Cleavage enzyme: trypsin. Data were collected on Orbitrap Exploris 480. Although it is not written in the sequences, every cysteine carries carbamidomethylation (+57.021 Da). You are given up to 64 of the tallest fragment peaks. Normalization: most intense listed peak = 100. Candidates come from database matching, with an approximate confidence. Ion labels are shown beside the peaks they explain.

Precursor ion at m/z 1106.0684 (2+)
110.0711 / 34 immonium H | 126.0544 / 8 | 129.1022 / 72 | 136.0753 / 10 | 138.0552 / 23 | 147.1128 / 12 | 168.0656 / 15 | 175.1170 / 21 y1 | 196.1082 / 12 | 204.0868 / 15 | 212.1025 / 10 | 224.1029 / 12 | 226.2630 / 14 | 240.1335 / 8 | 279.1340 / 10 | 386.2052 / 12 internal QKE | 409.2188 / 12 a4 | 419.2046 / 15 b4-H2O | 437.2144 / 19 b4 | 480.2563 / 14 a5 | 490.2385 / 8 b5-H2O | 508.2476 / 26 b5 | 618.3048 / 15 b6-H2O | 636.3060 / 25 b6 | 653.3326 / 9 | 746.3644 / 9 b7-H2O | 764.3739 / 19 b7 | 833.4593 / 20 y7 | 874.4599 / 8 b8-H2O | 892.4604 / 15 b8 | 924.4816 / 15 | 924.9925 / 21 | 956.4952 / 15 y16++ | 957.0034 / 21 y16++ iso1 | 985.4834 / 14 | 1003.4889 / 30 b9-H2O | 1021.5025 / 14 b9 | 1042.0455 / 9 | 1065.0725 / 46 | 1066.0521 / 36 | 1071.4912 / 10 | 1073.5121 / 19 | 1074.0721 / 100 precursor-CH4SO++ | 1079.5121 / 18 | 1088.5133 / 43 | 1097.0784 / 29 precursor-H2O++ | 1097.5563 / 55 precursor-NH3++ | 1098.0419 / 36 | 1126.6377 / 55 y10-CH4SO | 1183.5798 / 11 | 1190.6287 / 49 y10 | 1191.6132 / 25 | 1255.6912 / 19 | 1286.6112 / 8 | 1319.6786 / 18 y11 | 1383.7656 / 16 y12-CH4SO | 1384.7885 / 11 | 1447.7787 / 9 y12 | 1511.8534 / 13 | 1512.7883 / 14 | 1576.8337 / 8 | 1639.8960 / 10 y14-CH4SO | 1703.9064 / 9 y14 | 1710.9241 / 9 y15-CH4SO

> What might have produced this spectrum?
* EGIHAQQKEPM[Oxidation]IGVNQLFR	very high, 99%

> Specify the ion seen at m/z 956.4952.
For m/z 956.4952, the assignment is y16++: the last 16 residues (HAQQKEPMIGVNQLFR), charge 2+.

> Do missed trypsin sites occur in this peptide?
1 (after K8).

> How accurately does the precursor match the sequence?
The expected m/z is 1106.0706, making the error -2.0 ppm.